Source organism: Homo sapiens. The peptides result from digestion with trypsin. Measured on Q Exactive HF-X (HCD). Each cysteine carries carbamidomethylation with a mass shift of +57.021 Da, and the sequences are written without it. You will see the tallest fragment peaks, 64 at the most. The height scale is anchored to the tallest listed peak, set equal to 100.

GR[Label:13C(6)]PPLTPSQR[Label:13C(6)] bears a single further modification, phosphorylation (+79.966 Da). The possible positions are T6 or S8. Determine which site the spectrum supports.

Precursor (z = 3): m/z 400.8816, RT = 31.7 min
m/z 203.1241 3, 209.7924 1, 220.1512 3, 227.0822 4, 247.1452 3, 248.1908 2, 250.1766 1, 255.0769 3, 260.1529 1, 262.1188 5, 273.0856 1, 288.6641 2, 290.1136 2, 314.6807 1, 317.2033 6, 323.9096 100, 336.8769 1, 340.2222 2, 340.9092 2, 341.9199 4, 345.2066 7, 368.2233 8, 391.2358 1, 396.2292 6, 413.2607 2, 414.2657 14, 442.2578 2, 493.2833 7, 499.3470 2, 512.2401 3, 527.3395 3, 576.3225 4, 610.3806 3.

The site that agrees with y4(2+) at 247.1452, y3 at 396.2292 and y4 at 493.2833 is T6 and not S8. The site turns out to be T6: GR[Label:13C(6)]PPLT[Phospho]PSQR[Label:13C(6)].

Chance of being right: 99%
Peak assignments:
396.2292 → y3
493.2833 → y4
247.1452 → y4(2+)
220.1512 → b2
317.2033 → b3
527.3395 → b5
576.3225 → y5-H3PO4
288.6641 → y5-H3PO4(2+)
345.2066 → y6-H3PO4(2+)
442.2578 → y8-H3PO4(2+)
203.1241 → b2-NH3
610.3806 → b6-H3PO4
499.3470 → a5
368.2233 → precursor-H3PO4(3+)